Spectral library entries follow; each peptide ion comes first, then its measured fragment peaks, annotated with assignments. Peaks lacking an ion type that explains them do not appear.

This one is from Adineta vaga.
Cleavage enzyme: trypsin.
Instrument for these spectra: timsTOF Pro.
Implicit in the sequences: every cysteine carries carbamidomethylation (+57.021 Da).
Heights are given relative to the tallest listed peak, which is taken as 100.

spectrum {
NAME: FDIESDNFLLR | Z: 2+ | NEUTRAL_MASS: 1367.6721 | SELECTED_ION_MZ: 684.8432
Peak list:
235.109 (3.6) "a2"
262.119 (1.2) "int. NF"
263.103 (9.7) "b2"
288.205 (5.2) "y2"
348.187 (2.2) "a3"
376.185 (8.2) "b3"
401.290 (6.2) "y3"
464.176 (1.3) "int. SDNF"
477.235 (4.2) "a4"
487.223 (2.3) "b4-H2O"
505.229 (9.2) "b4"
548.353 (9.8) "y4"
645.376 (3.9) "y5-NH3"
662.400 (25.0) "y5"
707.290 (2.0) "b6"
777.424 (27.7) "y6"
803.312 (2.2) "b7-H2O"
864.458 (100.0) "y7"
968.391 (1.3) "b8"
975.493 (12.6) "y8-H2O"
993.499 (87.2) "y8"
1106.583 (23.8) "y9"
1221.606 (17.0) "y10"
}
Chance of being right: 99%